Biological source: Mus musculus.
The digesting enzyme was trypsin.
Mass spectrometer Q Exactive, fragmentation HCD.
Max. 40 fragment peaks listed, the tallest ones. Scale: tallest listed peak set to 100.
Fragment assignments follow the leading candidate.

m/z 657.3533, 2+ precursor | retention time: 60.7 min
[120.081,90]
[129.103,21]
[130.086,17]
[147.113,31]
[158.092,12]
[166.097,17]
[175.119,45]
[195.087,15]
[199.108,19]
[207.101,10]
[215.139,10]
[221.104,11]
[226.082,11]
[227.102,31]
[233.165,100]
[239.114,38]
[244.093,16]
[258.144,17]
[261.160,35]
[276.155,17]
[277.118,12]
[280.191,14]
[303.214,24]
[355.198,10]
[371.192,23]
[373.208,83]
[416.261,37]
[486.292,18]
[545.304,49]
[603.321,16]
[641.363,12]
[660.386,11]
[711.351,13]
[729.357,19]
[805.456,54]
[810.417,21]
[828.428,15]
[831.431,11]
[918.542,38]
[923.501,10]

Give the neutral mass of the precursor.
1312.692 Da [(m/z − 1.00728) × 2].

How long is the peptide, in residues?
The peptide is 11 residues long.

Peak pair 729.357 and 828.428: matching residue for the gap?
The interval measures 99.071 and matches valine (V), residue mass 99.068.

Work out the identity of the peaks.
y1 +K (147.113), y2 +E (276.155), y3 +P (373.208), y4 +L (486.292), b2 +HT (239.114), b6 (729.357), b7 +V (828.428), y1-H2O (129.103), y1-NH3 (130.086), y2-H2O (258.144), y3-H2O (355.198), b2-H2O (221.104), b6-H2O (711.351), b7-H2O (810.417), b8-H2O (923.501), immonium F (120.081)

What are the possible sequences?
  HTTIFEVLPEK: 90%

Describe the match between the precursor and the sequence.
The calculated m/z is 657.3586, so the error is -8.1 ppm.

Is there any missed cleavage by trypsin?
None were missed.

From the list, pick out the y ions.
y1, y2, y3 and y4.

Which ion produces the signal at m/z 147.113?
The m/z 147.113 peak is y1, meaning the last residue (K), charge 1+.